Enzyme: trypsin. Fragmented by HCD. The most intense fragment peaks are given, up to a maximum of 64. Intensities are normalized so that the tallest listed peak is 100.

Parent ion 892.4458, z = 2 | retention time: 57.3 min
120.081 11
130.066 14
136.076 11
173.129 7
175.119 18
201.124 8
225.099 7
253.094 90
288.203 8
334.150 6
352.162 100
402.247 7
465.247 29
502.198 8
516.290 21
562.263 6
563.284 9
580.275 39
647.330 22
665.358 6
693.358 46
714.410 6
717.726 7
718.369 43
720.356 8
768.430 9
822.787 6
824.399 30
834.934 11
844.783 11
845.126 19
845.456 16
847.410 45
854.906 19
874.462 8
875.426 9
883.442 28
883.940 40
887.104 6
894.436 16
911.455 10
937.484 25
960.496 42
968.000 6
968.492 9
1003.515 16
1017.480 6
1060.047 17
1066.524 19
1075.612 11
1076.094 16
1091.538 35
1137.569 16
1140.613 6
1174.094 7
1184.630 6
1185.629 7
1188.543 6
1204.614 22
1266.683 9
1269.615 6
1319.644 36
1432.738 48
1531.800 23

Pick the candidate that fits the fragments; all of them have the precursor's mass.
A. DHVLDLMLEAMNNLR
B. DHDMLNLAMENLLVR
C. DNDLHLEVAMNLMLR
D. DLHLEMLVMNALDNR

A
Count of matched b and y ions: 23 for A, 4 for B, 3 for C and 2 for D.

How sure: 0.99
Annotated peaks:
352.162 b3
253.094 b2
1432.738 y12
693.358 b6
847.410 y7
718.369 y6
960.496 y8
883.940 p-NH3++
580.275 b5
1319.644 y11
1091.538 y9
824.399 b7
465.247 b4
883.442 p-H2O++
937.484 b8
1531.800 y13
1204.614 y10
647.330 y5
516.290 y4
1066.524 b9
175.119 y1
1137.569 b10
834.934 y14++
288.203 y2
225.099 a2
402.247 y3
334.150 b3-H2O
562.263 b5-H2O